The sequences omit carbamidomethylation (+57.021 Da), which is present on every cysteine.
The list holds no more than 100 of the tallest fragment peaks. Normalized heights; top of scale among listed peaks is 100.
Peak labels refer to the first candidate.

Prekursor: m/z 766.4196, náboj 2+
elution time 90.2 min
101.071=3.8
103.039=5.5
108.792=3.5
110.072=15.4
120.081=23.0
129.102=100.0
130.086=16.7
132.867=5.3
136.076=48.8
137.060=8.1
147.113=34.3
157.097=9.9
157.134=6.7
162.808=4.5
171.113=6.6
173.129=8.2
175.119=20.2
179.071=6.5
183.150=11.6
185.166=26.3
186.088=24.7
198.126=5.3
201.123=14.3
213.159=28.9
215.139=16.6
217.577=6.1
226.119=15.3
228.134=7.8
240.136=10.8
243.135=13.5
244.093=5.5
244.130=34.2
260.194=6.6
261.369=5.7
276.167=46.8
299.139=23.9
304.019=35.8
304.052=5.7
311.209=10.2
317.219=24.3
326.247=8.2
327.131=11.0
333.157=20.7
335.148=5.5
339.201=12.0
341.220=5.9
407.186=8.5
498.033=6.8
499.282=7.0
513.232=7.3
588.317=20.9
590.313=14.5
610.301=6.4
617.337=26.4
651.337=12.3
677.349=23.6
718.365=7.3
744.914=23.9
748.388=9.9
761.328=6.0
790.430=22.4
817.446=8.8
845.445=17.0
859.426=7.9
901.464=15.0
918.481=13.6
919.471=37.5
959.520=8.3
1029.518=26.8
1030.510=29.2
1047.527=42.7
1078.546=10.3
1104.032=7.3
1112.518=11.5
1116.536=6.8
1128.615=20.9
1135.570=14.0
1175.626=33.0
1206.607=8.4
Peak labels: 129.102 y1-H2O, 130.086 y1-NH3, 147.113 y1, 185.166 a2, 213.159 b2, 326.247 b3, 617.337 y5, 651.337 y13-H2O 2+, 817.446 y7, 1078.546 y10, 1135.570 y11, 1206.607 y12
Sequence: IVIAGSSSVTPLMEK
Certainty: good
Mods: none
Molecular formula: C67H118N16O22S
Cleavages seen: 7 of 14
Protein match: Phosphate ABC transporter (HCBAA847_0464, A0AAI8MM04)
Residues: 177-191
Order taken from the database: I1-V2, V9-T10, P11-E14

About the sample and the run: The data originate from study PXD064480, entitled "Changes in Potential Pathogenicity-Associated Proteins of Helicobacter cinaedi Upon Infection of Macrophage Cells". Source species: Helicobacter cinaedi CCUG 18818 = ATCC BAA-847. Sample conditions: strain: ATCC BAA-847. The enzyme used for digestion was trypsin. Which instrument? Q Exactive HF.